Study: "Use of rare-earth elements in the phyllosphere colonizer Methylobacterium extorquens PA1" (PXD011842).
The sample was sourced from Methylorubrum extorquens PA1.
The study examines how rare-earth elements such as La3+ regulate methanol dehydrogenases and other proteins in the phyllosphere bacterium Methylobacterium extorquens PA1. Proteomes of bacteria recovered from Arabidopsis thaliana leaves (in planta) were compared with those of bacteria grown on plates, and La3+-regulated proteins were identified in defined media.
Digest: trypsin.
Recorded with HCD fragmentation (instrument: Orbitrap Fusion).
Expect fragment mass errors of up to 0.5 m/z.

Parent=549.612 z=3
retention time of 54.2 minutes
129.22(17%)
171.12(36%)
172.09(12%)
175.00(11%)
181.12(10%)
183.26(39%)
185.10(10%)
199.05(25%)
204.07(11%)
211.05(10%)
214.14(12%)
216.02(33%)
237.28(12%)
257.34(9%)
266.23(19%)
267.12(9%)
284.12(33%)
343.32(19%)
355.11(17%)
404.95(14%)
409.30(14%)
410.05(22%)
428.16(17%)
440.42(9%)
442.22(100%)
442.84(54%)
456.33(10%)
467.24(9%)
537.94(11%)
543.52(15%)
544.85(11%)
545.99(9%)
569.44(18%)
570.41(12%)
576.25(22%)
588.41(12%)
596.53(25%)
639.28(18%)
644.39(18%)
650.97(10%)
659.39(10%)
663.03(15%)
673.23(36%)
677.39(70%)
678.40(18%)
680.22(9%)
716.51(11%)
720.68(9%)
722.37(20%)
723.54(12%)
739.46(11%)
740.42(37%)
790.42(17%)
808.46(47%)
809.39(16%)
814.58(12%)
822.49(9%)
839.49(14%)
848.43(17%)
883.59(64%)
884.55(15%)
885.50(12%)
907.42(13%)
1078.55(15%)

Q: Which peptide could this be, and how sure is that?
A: TPSGIIGNVMTYEHK
Reliability: 0.99

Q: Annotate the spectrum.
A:
- y2, 284.12
- y4, 576.25
- y5, 677.39
- y6, 808.46
- y6++, 404.95
- y7, 907.42
- y9, 1078.55
- y10++, 596.53
- b2, 199.05
- b4, 343.32
- b5, 456.33
- b6, 569.44
- b8, 740.42
- b9, 839.49
- y1-H2O, 129.22
- y2-H2O, 266.23
- y5-H2O, 659.39
- y6-H2O, 790.42
- b2-H2O, 181.12
- a2, 171.12
- y5 13C, 678.40
- y6 13C, 809.39